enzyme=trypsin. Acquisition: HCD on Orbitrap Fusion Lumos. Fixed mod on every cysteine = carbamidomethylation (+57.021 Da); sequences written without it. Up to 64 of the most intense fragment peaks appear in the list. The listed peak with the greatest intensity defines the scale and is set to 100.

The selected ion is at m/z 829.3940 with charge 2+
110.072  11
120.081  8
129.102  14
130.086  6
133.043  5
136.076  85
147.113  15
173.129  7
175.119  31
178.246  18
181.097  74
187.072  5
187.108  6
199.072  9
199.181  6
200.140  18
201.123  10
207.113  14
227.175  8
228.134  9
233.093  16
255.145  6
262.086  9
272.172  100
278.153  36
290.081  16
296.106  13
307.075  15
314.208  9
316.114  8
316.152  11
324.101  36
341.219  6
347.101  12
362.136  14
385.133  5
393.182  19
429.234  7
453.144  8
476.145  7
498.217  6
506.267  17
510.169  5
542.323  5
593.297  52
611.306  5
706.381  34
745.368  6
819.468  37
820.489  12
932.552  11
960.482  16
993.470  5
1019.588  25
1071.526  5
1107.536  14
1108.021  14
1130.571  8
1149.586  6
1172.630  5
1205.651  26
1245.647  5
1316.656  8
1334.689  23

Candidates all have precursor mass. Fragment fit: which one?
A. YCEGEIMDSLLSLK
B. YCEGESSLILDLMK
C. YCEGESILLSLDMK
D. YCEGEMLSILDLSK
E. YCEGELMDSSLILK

C fits best.

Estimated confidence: firm
Fragment assignments: 147.113 y1, 278.153 y2, 393.182 y3, 506.267 y4, 593.297 y5, 706.381 y6, 819.468 y7, 932.552 y8, 1019.588 y9, 1205.651 y11, 1334.689 y12, 324.101 b2, 453.144 b3, 510.169 b4, 129.102 y1-H2O, 130.086 y1-NH3, 296.106 a2, 173.129 int SI-CO, 187.072 int EG, 199.181 int IL-CO, 201.123 int SI, 227.175 int IL, 262.086 int CE-CO, 290.081 int CE, 314.208 int SIL, 316.114 int EGE, 316.152 int SLD, 347.101 int CEG, 429.234 int LSLD, 476.145 int CEGE, 133.043 C(cam) immonium, 136.076 Y immonium